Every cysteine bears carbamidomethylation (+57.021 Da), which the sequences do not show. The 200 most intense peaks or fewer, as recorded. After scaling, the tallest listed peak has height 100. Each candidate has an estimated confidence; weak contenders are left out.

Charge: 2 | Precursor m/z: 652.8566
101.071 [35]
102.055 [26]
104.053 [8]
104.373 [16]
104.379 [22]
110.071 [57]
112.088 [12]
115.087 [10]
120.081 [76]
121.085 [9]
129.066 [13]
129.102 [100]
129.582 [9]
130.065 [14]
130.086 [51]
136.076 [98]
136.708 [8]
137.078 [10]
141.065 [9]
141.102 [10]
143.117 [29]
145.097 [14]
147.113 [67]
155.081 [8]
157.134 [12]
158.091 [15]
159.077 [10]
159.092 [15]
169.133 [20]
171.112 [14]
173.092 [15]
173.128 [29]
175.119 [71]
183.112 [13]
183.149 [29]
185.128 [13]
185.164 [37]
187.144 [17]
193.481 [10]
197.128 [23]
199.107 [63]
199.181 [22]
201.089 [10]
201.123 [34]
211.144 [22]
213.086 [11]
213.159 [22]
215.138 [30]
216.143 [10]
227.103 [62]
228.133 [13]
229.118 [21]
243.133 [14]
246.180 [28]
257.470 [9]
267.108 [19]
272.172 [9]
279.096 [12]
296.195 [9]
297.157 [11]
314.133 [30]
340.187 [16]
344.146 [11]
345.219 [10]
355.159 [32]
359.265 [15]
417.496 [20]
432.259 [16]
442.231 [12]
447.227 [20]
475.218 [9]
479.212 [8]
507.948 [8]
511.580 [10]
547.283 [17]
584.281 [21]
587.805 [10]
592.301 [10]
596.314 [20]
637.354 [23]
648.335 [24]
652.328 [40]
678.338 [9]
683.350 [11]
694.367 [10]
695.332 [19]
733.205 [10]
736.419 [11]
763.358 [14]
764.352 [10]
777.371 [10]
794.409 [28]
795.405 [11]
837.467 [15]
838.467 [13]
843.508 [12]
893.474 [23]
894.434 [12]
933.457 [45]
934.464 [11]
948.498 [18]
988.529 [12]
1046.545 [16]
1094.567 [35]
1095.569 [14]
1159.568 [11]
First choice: LPEQTVYDIVK
Est. probability: 0.99
Alternatives: none in contention
Modifications: none | Chemical formula: C60H97N13O19 | Mass error: -2.8 ppm | Intensity explained: 31% | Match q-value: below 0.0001 | Species: Bordetella bronchiseptica
Fragment matches: Q immonium 101.07 | E immonium 102.06 | y1-H2O 129.10 | y1-NH3 130.09 | Y immonium 136.08 | Y immonium M+1 137.08 | y1 147.11 | a2 183.15 | b2 211.14 | y2 246.18 | b3 340.19 | PEQ internal 355.16 | y3 359.27 | TVYD internal 479.21 | y10-NH3++ 587.81 | y10++ 596.31 | y5 637.35 | y6 736.42 | y7 837.47 | y7 M+1 838.47 | y8-NH3 948.50 | y9 1094.57 | y9 M+1 1095.57

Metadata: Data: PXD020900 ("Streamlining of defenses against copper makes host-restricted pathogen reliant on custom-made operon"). Sampled organism(s): Bordetella bronchiseptica. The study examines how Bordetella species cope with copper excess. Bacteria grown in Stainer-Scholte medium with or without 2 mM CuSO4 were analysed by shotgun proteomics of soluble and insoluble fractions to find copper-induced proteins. Experimental condition: material: cells; medium: Stainer-Scholte medium. Enzyme used for proteolysis: trypsin. Spectra were acquired on Q Exactive.